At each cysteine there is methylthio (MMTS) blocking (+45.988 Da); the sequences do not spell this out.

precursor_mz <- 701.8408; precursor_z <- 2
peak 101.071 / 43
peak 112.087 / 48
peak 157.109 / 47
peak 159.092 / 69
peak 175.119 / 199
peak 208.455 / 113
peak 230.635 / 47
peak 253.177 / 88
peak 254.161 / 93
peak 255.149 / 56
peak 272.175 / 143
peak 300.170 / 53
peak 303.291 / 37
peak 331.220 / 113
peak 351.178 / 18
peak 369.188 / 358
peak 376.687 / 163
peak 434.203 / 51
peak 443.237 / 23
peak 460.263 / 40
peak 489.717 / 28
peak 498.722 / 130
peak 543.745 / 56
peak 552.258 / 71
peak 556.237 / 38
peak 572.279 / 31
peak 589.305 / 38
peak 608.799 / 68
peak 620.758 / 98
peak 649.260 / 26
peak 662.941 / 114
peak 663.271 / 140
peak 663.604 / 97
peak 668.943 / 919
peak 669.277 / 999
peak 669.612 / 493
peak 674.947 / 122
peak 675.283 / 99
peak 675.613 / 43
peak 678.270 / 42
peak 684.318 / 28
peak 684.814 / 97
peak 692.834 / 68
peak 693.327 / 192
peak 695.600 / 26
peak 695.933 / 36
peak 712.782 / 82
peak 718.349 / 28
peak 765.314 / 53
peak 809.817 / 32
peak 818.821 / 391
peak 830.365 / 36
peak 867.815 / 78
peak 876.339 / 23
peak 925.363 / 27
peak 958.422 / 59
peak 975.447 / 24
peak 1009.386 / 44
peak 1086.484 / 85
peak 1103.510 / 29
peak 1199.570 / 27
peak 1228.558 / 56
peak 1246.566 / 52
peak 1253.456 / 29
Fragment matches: y(1) at 175.119 | parent-NH3++ at 693.327 | a(2) at 272.175 | y(2) at 331.220 | y(8)-NH3 at 1086.484 | y(8)++ at 552.258 | immonium W at 159.092 | parent-H2O++ at 692.834 | y(9)++ at 608.799 | y(7)-NH3 at 958.422 | y(8)-NH3++ at 543.745 | b(9) at 1228.558 | b(2) at 300.170 | immonium R-NH3 at 112.087 | y(1)-H2O at 157.109 | immonium Q at 101.071 | y(3) at 460.263 | y(4) at 589.305 | y(6)-NH3 at 830.365 | y(4)-NH3 at 572.279 | y(8) at 1103.510 | y(5) at 718.349 | y(9)-NH3 at 1199.570 | y(7) at 975.447 | y(3)-NH3 at 443.237
Candidates:
1. WLQQEEEERR, probability 0.99
Elemental formula: C59H91N19O21; From protein: Inner centromere protein (Incenp, Q9WU62); Protein positions: 624-633; Precursor neutral mass: 1401.667 Da; Order not fixed by the main ion series: Q4-E5

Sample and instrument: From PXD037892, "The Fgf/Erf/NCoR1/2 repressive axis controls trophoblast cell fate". The sample was sourced from Mus musculus. The sample: strain: TSGFP trophoblast stem cell line; material: trophoblast stem cells; genotype: Tbl1x-3xFlag overexpression; treatment: PD0325901; dose: 3 µM; extract: anti-FLAG co-immunoprecipitation of nuclear extract, on-bead digest; method: Q Exactive HF. Enzyme: trypsin. Fragmentation: HCD.